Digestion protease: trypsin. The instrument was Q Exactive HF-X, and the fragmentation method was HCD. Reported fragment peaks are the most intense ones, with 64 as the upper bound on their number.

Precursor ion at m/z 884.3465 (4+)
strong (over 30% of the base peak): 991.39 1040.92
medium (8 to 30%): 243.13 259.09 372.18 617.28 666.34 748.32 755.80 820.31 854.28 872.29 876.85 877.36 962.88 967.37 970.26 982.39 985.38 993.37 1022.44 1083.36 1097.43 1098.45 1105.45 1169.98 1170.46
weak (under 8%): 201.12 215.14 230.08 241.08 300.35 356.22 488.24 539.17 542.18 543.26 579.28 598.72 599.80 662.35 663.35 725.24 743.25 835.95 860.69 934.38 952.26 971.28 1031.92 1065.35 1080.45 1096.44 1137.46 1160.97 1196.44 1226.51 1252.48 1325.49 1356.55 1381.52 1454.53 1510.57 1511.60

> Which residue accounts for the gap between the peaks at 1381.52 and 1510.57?
Between the peaks lies a gap of 129.05, matching glutamate (E), for which the residue mass is 129.04.

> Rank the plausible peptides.
#1 EDNS(+79.97)EGEEILEEVGGDLEEEDDHHMEFC(+57.02)R(+6.02) (prob. 99%)

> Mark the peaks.
215.14 internal EI-CO | 230.08 internal DN | 241.08 internal EE-H2O | 243.13 internal EI | 259.09 internal EE | 356.22 internal EIL | 372.18 internal EEI | 488.24 y3 | 617.28 y4 | 743.25 b7-H3PO4 | 748.32 y5 | 755.80 y11^2+ | 820.31 y12^2+ | 872.29 b8-H3PO4 | 876.85 y13^2+ | 934.38 y14^2+ | 952.26 b8-H2O | 962.88 y15^2+ | 970.26 b8 | 982.39 y16-H2O^2+ | 985.38 b9-H3PO4 | 991.39 y16^2+ | 1022.44 y7 | 1031.92 y17-H2O^2+ | 1040.92 y17^2+ | 1065.35 b9-H2O | 1083.36 b9 | 1096.44 y18-H2O^2+ | 1097.43 y27^3+ | 1098.45 b10-H3PO4 | 1105.45 y18^2+ | 1137.46 y8 | 1160.97 y19-H2O^2+ | 1169.98 y19^2+ | 1196.44 b10 | 1226.51 y20^2+ | 1252.48 y9 | 1325.49 b11 | 1356.55 b12-H3PO4 | 1381.52 y10 | 1454.53 b12 | 1510.57 y11

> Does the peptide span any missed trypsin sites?
Count: 0.

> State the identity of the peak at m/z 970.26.
m/z 970.26, ion b8, the first 8 residues (EDNSEGEE), charge 1+.

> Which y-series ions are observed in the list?
y3, y4, y5, y7, y8, y9, y10, y11, y12, y13, y14, y15, y16, y17, y18, y19, y20 and y27.